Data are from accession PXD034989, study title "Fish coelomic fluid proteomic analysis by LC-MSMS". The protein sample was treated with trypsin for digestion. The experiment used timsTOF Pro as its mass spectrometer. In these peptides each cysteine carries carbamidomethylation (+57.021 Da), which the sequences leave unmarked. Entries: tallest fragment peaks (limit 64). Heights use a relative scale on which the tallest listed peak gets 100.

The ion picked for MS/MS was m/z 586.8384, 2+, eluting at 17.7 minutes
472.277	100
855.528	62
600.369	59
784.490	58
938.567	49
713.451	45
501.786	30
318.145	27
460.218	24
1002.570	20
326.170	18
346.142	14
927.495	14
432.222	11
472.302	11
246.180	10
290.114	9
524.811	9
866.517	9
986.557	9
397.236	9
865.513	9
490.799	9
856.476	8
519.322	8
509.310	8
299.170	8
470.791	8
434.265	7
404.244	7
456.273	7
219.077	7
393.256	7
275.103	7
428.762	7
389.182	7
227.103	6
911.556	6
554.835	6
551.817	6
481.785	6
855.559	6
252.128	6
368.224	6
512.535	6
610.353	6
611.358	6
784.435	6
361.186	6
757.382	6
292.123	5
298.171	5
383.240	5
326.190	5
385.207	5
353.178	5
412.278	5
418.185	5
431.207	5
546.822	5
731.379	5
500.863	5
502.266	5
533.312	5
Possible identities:
1) AVM(ox)AAIKPEVK (confident, 99%)
Mods: oxidation on M3
Theoretical neutral mass: 1171.6635 Da
Error: -1.1 ppm
Bonds covered: 7 of 10
Order taken from the database: A1-V2, P8-E9, V10-K11
Peak annotations:
y4	472.277
y8	855.528
y5	600.369
y7	784.490
y9-64	938.567
y6	713.451
y9^2	501.786
b3	318.145
b5	460.218
y9	1002.570
int PEV	326.170
b9	927.495
y2	246.180
int M(ox)AA	290.114
b6-64	509.310
int M(ox)A	219.077
b4	389.182
int PE	227.103
prec-64^2	554.835